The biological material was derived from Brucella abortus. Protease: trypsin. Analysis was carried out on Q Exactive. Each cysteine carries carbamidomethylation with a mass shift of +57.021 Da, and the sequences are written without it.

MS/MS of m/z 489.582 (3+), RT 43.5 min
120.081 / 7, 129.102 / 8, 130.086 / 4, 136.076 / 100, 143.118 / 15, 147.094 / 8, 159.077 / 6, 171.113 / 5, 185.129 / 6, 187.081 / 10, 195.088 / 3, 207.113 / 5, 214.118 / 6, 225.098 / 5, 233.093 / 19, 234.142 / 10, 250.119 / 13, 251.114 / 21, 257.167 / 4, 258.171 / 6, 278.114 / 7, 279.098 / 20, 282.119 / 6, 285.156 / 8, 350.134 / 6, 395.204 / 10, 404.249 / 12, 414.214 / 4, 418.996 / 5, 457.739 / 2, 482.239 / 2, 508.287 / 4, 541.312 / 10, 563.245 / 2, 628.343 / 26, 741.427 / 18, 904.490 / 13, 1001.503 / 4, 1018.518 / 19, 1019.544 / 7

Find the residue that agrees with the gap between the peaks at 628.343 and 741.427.
Spacing 113.084 -> leucine or isoleucine (L/I), residue mass 113.084.

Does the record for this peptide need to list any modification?
The answer is no.

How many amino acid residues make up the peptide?
It contains 13 residues.

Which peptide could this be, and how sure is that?
YDAVNYISHGISK - almost certain, 99%

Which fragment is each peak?
Imm-Y 136.076
y6 628.343
b2 279.098
y9 1018.518
y7 741.427
int. AV-28 143.118
y8 904.490
int. NY-28 250.119
y4 404.249
y5 541.312
int. ISHG 395.204
y2 234.142
y1-18 129.102
int. AVN 285.156
int. NY 278.114
b3 350.134
int. VN 214.118
int. SHG 282.119
int. AV 171.113
int. SH 225.098
y9-17 1001.503
y1-17 130.086
int. HG 195.088
b5 563.245